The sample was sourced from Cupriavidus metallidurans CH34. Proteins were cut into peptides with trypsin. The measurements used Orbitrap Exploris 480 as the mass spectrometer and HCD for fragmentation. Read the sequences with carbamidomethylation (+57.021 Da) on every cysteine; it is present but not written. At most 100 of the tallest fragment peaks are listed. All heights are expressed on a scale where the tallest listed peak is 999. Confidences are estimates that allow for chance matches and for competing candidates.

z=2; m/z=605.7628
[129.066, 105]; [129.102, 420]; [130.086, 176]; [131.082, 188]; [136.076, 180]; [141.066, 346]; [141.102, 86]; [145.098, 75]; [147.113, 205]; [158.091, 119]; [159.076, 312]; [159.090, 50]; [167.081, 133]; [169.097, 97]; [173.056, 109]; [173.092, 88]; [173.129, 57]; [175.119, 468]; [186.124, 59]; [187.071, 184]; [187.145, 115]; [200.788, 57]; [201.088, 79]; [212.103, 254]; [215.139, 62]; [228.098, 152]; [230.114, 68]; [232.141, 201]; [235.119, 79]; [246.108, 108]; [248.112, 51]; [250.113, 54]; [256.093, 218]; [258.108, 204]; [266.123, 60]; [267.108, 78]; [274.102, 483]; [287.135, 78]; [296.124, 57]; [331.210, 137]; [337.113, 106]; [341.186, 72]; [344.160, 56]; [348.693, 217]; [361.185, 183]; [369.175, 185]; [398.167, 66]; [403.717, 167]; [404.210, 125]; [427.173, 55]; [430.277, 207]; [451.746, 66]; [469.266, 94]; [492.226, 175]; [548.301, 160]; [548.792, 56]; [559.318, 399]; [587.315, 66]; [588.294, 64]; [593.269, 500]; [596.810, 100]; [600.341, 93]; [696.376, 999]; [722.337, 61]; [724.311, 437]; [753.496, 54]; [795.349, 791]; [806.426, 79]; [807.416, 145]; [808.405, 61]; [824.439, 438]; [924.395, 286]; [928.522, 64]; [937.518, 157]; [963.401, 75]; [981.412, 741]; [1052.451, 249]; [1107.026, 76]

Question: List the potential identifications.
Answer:
* GTAGEAMTMGER	99%

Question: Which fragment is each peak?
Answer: 131.082 = a2; 141.066 = b2-H2O; 158.091 = y1-NH3; 159.076 = b2; 175.119 = y1; 212.103 = b3-H2O; 230.114 = b3; 258.108 = int(AGE); 287.135 = b4; 344.160 = y3-NH3; 361.185 = y3; 398.167 = b5-H2O; 492.226 = y4; 593.269 = y5; 724.311 = y6; 795.349 = y7; 924.395 = y8; 963.401 = y9-H2O; 981.412 = y9; 1052.451 = y10

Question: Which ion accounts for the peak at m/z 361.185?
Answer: m/z 361.185 is y3: the last 3 residues (GER), charge 1+.